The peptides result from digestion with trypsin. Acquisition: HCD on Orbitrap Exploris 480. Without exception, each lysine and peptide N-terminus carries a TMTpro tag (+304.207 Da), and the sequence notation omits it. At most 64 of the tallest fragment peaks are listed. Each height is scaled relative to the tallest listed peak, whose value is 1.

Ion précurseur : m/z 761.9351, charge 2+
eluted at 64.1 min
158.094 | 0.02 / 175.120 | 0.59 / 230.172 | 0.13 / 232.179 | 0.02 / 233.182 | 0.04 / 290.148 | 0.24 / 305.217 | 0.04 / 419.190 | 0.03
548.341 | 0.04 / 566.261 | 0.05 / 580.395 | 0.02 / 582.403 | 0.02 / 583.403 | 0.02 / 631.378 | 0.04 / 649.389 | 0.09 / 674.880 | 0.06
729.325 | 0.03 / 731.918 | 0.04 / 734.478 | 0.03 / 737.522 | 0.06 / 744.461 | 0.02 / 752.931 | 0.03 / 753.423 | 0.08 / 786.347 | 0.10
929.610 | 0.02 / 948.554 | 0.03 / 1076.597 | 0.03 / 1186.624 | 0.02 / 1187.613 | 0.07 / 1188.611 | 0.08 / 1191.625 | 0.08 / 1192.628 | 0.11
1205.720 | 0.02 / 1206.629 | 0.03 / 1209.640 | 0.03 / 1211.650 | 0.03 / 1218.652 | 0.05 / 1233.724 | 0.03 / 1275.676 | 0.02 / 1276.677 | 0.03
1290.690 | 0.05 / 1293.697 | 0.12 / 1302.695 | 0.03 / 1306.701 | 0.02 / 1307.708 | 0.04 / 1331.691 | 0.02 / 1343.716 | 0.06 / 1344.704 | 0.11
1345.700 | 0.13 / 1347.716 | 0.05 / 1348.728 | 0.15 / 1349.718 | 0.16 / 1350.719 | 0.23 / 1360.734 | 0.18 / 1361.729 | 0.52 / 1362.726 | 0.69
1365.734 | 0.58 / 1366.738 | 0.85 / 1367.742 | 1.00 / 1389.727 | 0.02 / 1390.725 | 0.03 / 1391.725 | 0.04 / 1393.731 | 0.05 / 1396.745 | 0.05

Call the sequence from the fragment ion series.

The precursor is at m/z 761.9351, its charge is 2+, and its neutral mass is 1521.856 Da.

From a start of water plus a proton (19.018), the y ions read from the C-terminal end:
y1 175.120: +156.102 = R
y2 290.148: +115.028 = D
y3 419.190: +129.042 = E
y4 566.261: +147.071 = F
y5 729.325: +163.064 = Y
y6 786.347: +57.022 = G
Remainder from the last y ion to MH+: 736.52 = K(+304.21) with the terminal +304.21

Start at 1.007 (a proton) and follow the b series from the N-terminus:
b1 737.522: +736.515 = K(+304.21) with the terminal +304.21
b? 1233.724: +496.202 = a gap of unknown composition
MH+ minus water minus the last b ion: 271.13 = a gap, perhaps D + R

The spectrum is assigned to KGYFEDR, calculated mass 1521.844 Da.

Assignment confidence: 99%
Fragment annotation: 175.120 is y1, 290.148 is y2, 419.190 is y3, 566.261 is y4, 729.325 is y5, 786.347 is y6, 737.522 is b1, 1233.724 is b5, 674.880 is b6^2, 158.094 is y1-NH3, 929.610 is a3, 1205.720 is a5, 752.931 is precursor-H2O^2, 753.423 is precursor-NH3^2, 305.217 is cleaved tag